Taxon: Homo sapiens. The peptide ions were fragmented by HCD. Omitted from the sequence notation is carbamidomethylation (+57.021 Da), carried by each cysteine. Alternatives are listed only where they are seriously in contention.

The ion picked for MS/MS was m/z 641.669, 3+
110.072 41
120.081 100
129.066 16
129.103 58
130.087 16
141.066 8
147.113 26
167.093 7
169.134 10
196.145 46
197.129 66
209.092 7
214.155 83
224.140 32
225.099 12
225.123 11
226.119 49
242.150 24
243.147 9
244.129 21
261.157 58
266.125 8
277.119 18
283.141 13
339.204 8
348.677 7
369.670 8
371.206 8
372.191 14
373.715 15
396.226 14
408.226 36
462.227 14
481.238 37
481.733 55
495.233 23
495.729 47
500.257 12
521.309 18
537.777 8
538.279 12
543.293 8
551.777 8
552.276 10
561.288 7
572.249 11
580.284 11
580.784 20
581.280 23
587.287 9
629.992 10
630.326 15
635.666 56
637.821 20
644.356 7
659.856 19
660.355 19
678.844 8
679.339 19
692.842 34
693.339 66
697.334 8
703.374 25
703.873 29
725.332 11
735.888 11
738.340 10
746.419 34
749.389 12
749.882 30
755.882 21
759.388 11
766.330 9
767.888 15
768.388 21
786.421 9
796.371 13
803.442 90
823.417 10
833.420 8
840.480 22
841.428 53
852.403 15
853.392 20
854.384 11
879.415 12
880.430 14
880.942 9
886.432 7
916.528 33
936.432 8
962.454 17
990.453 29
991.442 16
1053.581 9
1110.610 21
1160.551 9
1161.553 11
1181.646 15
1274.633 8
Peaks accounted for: 120.081: immonium F, 803.442: y7, 214.155: a2, 693.339: b13-NH3^2, 129.103: y1-H2O, 261.157: y2, 635.666: prec-H2O^3, 841.428: y15^2, 226.119: PQ internal, 495.729: b9-NH3^2, 110.072: immonium H, 408.226: y3, 746.419: y6, 692.842: b13-H2O^2, 916.528: y8, 224.140: b2-H2O, 749.882: b14-NH3^2, 990.453: b9-NH3, 703.873: y13^2 M+1, 147.113: y1, 703.374: y13^2, 242.150: b2, 495.233: b9-H2O^2, 244.129: y2-NH3, 768.388: y14^2 M+1, 1110.610: y10, 853.392: b8-NH3, 580.784: b11-NH3^2, 637.821: b12^2, 660.355: y12^2 M+1, 659.856: y12^2, 521.309: y4, 277.119: FE internal, 129.066: AG internal, 130.087: y1-NH3, 852.403: b8-H2O, 1181.646: y11, 767.888: y14^2, 373.715: y6^2, 372.191: b3-NH3, 396.226: LGPQ internal, 880.430: b16-NH3^2, 796.371: b7-NH3, 283.141: GPQ internal, 749.389: b14-H2O^2, 500.257: b4-H2O, 225.099: SH internal, 725.332: b6-NH3, 759.388: y14-NH3^2, 225.123: b2-NH3, 580.284: b11-H2O^2, 1161.553: b11-NH3 M+1, 823.417: b15-NH3^2, 552.276: b10-H2O^2 M+1, 587.287: b5-H2O, 786.421: y7-NH3, 1160.551: b11-NH3, 1053.581: y9, 243.147: y2-H2O, 266.125: HAG internal, 551.777: b10-H2O^2, 1274.633: b12, 339.204: PQL internal, 371.206: b3-H2O, 561.288: y15^3
Candidate: QLFESHAGHLGPQLFNK 99%
Modifications: none
Formula: C88H131N25O24
Monoisotopic mass: 1921.9799 Da
Share of listed intensity explained: 74%
Cleavages seen: 15 of 16
From protein: Uroporphyrinogen decarboxylase (UROD, P06132)
Position in protein: 215-231
Protein's organism: Homo sapiens
Neutral mass: 1921.985 Da
Stretches of unproven order: Q1-L2